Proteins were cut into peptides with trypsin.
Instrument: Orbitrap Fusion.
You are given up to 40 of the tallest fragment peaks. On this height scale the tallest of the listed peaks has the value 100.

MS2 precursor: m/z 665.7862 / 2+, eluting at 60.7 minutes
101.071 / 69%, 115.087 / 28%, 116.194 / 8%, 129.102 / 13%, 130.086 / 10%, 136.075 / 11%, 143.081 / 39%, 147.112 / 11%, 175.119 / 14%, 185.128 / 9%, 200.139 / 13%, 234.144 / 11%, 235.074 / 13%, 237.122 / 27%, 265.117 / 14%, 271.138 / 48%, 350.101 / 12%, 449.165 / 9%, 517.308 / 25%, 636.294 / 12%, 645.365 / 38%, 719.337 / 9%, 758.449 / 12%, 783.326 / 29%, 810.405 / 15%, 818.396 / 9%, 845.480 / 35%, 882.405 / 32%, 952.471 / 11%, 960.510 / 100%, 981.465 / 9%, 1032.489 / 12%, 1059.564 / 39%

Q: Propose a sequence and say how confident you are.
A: {"M[Oxidation]SDVVM[Oxidation]WSESK": 0.99}

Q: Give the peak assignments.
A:
ion	m/z
y1-H2O	129.102
y1-NH3	130.086
y1	147.112
y2	234.144
b2	235.074
b3	350.101
b4	449.165
y5	636.294
y6-CH4SO	719.337
y6	783.326
y7-CH4SO	818.396
y7	882.405
y8	981.465
y9-CH4SO	1032.489